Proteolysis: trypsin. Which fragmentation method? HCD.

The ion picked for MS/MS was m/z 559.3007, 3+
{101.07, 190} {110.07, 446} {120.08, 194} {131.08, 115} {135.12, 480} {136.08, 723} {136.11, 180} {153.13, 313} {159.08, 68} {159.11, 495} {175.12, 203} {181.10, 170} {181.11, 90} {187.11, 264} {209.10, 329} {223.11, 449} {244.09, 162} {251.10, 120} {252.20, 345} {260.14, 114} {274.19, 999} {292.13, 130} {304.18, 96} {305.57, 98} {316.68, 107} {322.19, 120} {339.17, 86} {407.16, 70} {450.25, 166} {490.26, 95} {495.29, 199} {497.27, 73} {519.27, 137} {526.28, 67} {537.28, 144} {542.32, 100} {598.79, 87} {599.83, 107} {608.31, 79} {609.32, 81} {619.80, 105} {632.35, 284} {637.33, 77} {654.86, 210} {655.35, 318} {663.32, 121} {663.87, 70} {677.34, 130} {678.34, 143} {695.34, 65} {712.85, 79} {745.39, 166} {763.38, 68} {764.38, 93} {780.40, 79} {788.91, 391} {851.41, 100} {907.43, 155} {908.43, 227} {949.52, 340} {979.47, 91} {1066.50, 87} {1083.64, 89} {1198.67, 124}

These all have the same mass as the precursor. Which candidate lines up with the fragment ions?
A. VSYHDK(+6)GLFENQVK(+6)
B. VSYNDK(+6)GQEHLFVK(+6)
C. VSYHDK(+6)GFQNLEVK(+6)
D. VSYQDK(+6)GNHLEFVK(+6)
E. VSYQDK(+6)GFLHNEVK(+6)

E, that is, VSYQDK(+6)GFLHNEVK(+6). Matches (b and y ions) = 7 for A, 7 for B, 7 for C, 12 for D and 15 for E.

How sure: 99%
Annotated peaks: 101.07 = Imm-Q, 110.07 = Imm-H, 120.08 = Imm-F, 135.12 = y1-H2O, 136.08 = Imm-Y, 136.11 = y1-NH3, 153.13 = y1, 159.11 = a2, 187.11 = b2, 223.11 = int(SY-CO), 244.09 = int(QD), 251.10 = int(SY), 252.20 = y2, 292.13 = int(YQ), 316.68 = y5++, 407.16 = int(YQD), 495.29 = y4, 497.27 = y12+++, 526.28 = y13+++, 542.32 = y9++, 599.83 = y10++, 632.35 = y5, 654.86 = y11-H2O++, 655.35 = y11-NH3++, 663.87 = y11++, 712.85 = b12++, 745.39 = y12++, 780.40 = y13-NH3++, 788.91 = y13++, 949.52 = y8, 1083.64 = y9, 1198.67 = y10